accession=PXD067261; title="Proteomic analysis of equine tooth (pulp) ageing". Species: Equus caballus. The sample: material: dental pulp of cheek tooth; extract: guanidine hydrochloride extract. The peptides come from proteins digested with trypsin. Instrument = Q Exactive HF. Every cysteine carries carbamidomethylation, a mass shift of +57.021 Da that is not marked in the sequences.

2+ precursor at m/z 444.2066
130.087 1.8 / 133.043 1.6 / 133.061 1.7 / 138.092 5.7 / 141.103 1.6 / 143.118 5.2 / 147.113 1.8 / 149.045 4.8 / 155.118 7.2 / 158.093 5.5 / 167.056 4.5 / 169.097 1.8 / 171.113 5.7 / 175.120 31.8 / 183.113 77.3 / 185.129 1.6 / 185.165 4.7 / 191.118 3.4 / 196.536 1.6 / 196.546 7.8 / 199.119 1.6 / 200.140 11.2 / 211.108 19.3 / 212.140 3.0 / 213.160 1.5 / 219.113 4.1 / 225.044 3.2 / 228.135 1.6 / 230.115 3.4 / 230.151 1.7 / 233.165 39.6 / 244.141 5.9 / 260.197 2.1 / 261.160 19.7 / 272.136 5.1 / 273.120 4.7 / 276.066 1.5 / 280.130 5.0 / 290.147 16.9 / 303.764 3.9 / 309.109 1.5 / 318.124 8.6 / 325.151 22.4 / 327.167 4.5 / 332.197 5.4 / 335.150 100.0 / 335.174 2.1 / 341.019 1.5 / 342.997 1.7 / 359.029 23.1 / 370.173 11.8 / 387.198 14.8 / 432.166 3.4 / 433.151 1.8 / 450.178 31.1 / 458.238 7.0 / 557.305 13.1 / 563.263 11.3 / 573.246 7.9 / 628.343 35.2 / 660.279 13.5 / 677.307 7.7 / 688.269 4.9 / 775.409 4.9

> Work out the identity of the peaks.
{"175.12": "y1 +R", "335.15": "y2 +C", "450.18": "y3 +D", "563.26": "y4 +L", "677.31": "y5 +N", "211.11": "b2 +[Gln->pyro-Glu]-QV", "325.15": "b3 +N", "158.09": "y1-17", "318.12": "y2-17", "432.17": "y3-18", "433.15": "y3-17", "660.28": "y5-17", "183.11": "a2", "200.14": "int NL-28", "228.14": "int NL", "276.07": "int DC", "133.04": "C(cam) immonium"}

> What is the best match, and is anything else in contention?
#1 [Gln->pyro-Glu]-QVNLDCR, probability 0.99

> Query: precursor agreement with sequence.
Expected m/z 444.2056; deviation +2.2 ppm.

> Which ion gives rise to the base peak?
That peak, m/z 335.150, is y2: the last 2 residues (CR), charge 1+.